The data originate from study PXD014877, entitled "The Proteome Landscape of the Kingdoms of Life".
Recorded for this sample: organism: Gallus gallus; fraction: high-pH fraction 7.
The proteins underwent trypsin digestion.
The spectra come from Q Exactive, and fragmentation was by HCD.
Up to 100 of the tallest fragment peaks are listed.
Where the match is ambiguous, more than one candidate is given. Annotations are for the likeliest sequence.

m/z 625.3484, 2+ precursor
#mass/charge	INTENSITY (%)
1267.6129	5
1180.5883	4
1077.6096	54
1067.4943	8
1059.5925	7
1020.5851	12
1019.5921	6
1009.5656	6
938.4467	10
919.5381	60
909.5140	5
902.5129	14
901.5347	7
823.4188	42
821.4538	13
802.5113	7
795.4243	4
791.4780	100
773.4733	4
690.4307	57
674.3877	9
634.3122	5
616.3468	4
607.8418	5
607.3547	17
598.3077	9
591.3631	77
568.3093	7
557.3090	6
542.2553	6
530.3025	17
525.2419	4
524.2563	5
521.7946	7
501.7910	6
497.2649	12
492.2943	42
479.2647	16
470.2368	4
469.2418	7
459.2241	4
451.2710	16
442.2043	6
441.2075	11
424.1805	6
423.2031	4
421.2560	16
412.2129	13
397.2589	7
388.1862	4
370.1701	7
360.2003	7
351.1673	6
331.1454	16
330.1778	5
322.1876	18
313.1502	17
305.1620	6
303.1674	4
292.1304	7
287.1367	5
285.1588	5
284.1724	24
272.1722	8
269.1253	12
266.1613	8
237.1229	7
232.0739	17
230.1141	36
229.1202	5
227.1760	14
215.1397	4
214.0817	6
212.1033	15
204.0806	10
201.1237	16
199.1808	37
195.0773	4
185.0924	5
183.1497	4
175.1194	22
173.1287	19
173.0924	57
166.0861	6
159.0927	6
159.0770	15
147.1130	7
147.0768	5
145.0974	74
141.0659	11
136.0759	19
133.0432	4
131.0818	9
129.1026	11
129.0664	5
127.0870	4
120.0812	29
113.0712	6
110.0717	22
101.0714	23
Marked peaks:
- 101.0714: imm(Q)
- 120.0812: imm(F)
- 129.0664: internal-AG
- 131.0818: internal-GT-CO
- 141.0659: internal-GT-H2O
- 145.0974: a_2
- 159.0770: internal-GT
- 173.0924: b_2
- 173.1287: internal-TV-CO
- 175.1194: y_1
- 201.1237: internal-TV
- 212.1033: b_3-H2O
- 230.1141: b_3
- 269.1253: internal-GTQ-H2O
- 287.1367: internal-GTQ
- 305.1620: y_2-NH3
- 313.1502: b_4-H2O
- 322.1876: y_2
- 388.1862: internal-GTQT
- 421.2560: y_3
- 441.2075: b_5-H2O
- 451.2710: y_8-H2O++
- 459.2241: b_5
- 492.2943: y_4
- 501.7910: y_9-H2O++
- 530.3025: y_10-H2O++
- 542.2553: b_6-H2O
- 591.3631: y_5
- 616.3468: precursor-H2O++
- 690.4307: y_6
- 773.4733: y_7-H2O
- 791.4780: y_7
- 901.5347: y_8-H2O
- 902.5129: y_8-NH3
- 919.5381: y_8
- 1020.5851: y_9
- 1059.5925: y_10-H2O
- 1077.6096: y_10
Sequence: TAGTQTVVAVFR
Confidence: near certain
Mods: none | Theoretical neutral mass: 1248.6826 Da | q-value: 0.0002 | Protein match: Aladin WD repeat nucleoporin (AAAS, A0A8V1A1E1) | Location: 468-479 | Species: Gallus gallus | Measured neutral mass: 1248.682 Da | Stretches of unproven order: T1-A2